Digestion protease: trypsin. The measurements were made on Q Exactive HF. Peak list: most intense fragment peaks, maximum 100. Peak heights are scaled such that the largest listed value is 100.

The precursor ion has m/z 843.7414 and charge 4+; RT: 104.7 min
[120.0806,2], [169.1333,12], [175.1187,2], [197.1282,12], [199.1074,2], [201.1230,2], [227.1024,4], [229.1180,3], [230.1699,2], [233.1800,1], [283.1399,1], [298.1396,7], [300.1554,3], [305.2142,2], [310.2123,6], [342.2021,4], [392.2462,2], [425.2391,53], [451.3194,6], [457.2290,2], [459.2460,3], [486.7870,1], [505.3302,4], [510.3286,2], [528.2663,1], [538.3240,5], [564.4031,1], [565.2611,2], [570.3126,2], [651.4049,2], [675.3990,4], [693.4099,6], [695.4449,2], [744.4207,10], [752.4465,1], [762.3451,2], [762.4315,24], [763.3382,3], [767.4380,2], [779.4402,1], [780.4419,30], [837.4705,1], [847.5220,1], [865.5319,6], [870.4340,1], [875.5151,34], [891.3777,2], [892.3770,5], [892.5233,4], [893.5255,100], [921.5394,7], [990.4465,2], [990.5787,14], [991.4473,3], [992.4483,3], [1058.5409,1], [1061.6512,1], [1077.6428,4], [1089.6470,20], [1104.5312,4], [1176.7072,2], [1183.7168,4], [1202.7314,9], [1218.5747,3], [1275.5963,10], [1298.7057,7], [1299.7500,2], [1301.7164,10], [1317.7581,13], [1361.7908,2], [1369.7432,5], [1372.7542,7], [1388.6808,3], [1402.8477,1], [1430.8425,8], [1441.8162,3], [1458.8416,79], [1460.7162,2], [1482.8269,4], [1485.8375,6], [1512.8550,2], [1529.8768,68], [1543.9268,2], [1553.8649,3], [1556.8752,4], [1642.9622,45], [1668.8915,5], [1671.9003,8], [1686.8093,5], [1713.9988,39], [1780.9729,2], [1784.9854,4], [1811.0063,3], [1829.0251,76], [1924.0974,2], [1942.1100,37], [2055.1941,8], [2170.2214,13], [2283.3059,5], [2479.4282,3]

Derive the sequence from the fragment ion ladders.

A precursor at m/z 843.7414 with charge 4+ means a neutral mass of 3370.936 Da.

y series (read from the C-terminus; start 19.018, water plus a proton):
y1 451.3194: +432.3016 = K(+304.21)
y2 564.4031: +113.0837 = L/I
y3 695.4449: +131.0418 = M
y5 921.5394: +226.0945 = possibly E + P
y6 1077.6428: +156.1034 = R
y7 1176.7072: +99.0644 = V
y9 1361.7908: +185.0836 = possibly A + N, or G + Q
y10 1458.8416: +97.0508 = P
y11 1529.8768: +71.0352 = A
y12 1642.9622: +113.0854 = L/I
y13 1713.9988: +71.0366 = A
y14 1829.0251: +115.0263 = D
y15 1942.1100: +113.0849 = L/I
y16 2055.1941: +113.0841 = L/I
y17 2170.2214: +115.0273 = D
y18 2283.3059: +113.0845 = L/I
y20 2479.4282: +196.1223 = possibly P + V
Going from the last y ion to the whole peptide (MH+): 892.52 = a stretch that the mass alone does not identify

We read the b series from the N-terminus, starting from a proton (1.007):
b1 392.2462: +391.2389 = S with the terminal +304.21
b2 505.3302: +113.0840 = L/I
b4 693.4099: +188.0797 = possibly G + M, or S + T
b5 780.4419: +87.0320 = S
b6 893.5255: +113.0836 = L/I
b7 990.5787: +97.0532 = P
b8 1089.6470: +99.0683 = V
b9 1202.7314: +113.0844 = L/I
b10 1317.7581: +115.0267 = D
b11 1430.8425: +113.0844 = L/I
b12 1543.9268: +113.0843 = L/I

So far the sequence reads (tmtpro)-SL(188.0797 Da)SLPVLDLLDALAP(185.0836 Da)VR(226.0945 Da)MLK(tmtpro), with masses in place of the unread parts. Leu and Ile weigh the same, so both are written L.

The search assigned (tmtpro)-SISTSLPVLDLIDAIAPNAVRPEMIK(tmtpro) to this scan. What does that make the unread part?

ST accounts for the 188.0797 gap (calc. 188.080).
NA accounts for the 185.0836 gap (calc. 185.080).
PE accounts for the 226.0945 gap (calc. 226.095).
Its calculated mass is 3370.939 Da, and the precursor gives 3370.936.

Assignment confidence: very high
Ions assigned:
451.3194 y1
564.4031 y2
695.4449 y3
921.5394 y5
1077.6428 y6
1176.7072 y7
1361.7908 y9
1458.8416 y10
1529.8768 y11
1642.9622 y12
1713.9988 y13
1829.0251 y14
1942.1100 y15
2055.1941 y16
2170.2214 y17
2283.3059 y18
2479.4282 y20
392.2462 b1
505.3302 b2
693.4099 b4
780.4419 b5
893.5255 b6
990.5787 b7
1089.6470 b8
1202.7314 b9
1317.7581 b10
1430.8425 b11
1543.9268 b12
1441.8162 y10-NH3
1512.8550 y11-NH3
1811.0063 y14-H2O
1924.0974 y15-H2O
675.3990 b4-H2O
762.4315 b5-H2O
875.5151 b6-H2O
1299.7500 b10-H2O
752.4465 a5
865.5319 a6
1061.6512 a8
1402.8477 a11
169.1333 internal PV-CO
197.1282 internal PV
199.1074 internal PE-CO
201.1230 internal IS
227.1024 internal PE
229.1180 internal LD
283.1399 internal APN
300.1554 internal IDA
310.2123 internal LPV
342.2021 internal LDL
425.2391 internal PVLD
457.2290 internal DLID
538.3240 internal PVLDL
651.4049 internal PVLDLI
305.2142 intact tag